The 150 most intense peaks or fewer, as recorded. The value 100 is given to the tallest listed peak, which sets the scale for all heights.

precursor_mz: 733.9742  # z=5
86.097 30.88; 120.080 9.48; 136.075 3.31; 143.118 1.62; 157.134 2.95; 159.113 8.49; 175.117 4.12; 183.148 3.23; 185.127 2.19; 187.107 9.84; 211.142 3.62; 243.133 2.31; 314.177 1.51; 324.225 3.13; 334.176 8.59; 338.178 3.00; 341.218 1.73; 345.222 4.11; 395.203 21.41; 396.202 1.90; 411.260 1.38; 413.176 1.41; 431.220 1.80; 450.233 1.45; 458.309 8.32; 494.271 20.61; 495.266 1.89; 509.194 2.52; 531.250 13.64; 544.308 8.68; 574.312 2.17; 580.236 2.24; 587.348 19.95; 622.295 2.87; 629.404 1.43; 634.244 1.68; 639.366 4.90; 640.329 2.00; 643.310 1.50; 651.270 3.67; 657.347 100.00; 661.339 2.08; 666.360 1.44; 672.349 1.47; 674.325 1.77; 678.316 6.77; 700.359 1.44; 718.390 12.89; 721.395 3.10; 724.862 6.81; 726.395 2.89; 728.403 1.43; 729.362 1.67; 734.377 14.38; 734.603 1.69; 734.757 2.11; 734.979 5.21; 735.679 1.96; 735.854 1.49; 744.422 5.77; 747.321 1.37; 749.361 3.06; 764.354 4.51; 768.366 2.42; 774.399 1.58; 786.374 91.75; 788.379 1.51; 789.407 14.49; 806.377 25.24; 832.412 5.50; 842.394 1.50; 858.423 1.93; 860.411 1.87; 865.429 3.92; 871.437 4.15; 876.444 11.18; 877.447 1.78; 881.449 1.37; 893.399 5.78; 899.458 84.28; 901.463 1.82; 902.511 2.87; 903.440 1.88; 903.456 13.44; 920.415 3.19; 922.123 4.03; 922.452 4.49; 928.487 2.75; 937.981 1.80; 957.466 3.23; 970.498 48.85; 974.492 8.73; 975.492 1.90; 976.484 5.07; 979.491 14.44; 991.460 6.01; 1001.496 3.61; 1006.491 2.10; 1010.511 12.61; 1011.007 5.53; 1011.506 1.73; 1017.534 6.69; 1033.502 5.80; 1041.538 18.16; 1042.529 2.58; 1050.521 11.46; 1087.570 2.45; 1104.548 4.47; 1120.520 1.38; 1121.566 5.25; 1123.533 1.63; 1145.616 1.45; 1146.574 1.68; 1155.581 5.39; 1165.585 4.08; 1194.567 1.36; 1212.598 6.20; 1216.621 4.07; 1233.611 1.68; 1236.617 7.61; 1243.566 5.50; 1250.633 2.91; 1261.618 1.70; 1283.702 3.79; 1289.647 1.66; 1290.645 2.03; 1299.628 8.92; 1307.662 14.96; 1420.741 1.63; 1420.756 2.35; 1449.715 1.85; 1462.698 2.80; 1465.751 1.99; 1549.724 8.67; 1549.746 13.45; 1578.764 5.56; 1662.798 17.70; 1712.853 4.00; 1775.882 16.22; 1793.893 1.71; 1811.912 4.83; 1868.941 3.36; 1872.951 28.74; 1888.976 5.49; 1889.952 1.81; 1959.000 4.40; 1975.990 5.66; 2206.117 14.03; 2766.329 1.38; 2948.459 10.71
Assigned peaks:
175.117 → y1
345.222 → y3
458.309 → y4
587.348 → y5
718.390 → y6
902.511 → y8
1017.534 → y9
1145.616 → y10
724.862 → y13²⁺
185.127 → b2
1250.633 → b12
774.399 → b15²⁺
1662.798 → b16
1775.882 → b17
1888.976 → b18
1975.990 → b19
922.123 → b26³⁺
2948.459 → b28
1872.951 → y17-H2O
1233.611 → b12-NH3
1959.000 → b19-NH3
979.491 → b19-H2O²⁺
1194.567 → b23-H2O²⁺
1465.751 → b28-H2O²⁺
157.134 → a2
86.097 → immonium L/I
922.452 → b26³⁺+i
Peptide candidates:
#1 AIATEEKLADAHPAEDLLSLEGMDKDLAMELAVR [fairly confident, 90%]
Elemental formula: C157H261N41O55S2 | Monoisotopic mass: 3664.8328 Da | Precursor mass error: +0.5 ppm | Backbone bonds with an ion: 16 of 33 | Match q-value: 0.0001 | Protein match: Transcription termination/antitermination protein NusA (nusA, A0A5E6VJT4) | Neutral mass: 3664.835 Da

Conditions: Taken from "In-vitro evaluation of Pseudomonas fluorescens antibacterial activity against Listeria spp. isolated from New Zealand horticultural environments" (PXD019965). The sample was obtained from Pseudomonas fluorescens. Sample details: material: cells; medium: BHI broth; time: 24 h growth; extract: whole-cell lysate, tryptic digest. The protease used was trypsin. The experiment used TripleTOF 6600 as its mass spectrometer.